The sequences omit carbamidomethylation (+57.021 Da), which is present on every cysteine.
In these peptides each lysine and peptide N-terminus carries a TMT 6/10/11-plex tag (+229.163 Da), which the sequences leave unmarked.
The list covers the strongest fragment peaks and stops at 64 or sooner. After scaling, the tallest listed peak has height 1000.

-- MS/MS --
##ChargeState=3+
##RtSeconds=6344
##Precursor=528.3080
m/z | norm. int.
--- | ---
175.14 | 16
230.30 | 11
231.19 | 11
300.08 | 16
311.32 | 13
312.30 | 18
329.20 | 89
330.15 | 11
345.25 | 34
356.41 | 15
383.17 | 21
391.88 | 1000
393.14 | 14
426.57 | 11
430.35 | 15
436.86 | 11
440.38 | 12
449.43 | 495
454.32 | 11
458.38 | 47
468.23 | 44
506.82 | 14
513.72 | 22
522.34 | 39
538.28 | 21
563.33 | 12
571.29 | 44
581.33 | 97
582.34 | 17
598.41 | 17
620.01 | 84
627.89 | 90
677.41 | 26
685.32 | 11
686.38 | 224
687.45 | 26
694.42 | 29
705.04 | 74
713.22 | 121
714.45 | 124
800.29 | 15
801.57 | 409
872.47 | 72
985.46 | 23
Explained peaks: y3 +PGR 329.20 | y7^2 391.88 | y8^2 +D 449.43 | y11^2 +LID 620.01 | b1 +D 345.25 | b2 +L 458.38 | b3 +I 571.29 | b4 +D 686.38 | b5 +D 801.57 | b6 +A 872.47 | b7 +L 985.46 | b9^2 +LR 627.89 | b11^2 +PG 705.04 | y4-NH3 468.23 | y5-NH3 581.33 | y6-NH3 694.42 | prec-H2O^3 522.34 | y5-NH3 M+1 582.34 | b4 M+1 687.45
Call: DLIDDALLRPGR - firm
Modifications: only the fixed ones
Chemical formula: C66[13C]4H120N19[15N]O21
Calculated monoisotopic mass: 1581.9041 Da
Matched intensity: 83%
Backbone bonds with an ion: 9 of 11
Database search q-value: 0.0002
Precursor neutral mass: 1581.902 Da
Stretches of unproven order: L8-R9, P10-G11

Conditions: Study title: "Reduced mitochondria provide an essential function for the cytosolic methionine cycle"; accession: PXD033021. Species: Paratrimastix pyriformis. Recorded for this sample: material: cells; tmt channels: differential centrifugation subcellular fractions (LOPIT). Proteins were digested with trypsin. For these measurements the instrument was Orbitrap Fusion and fragmentation was done by CID. Expect fragment mass errors of up to 0.5 m/z.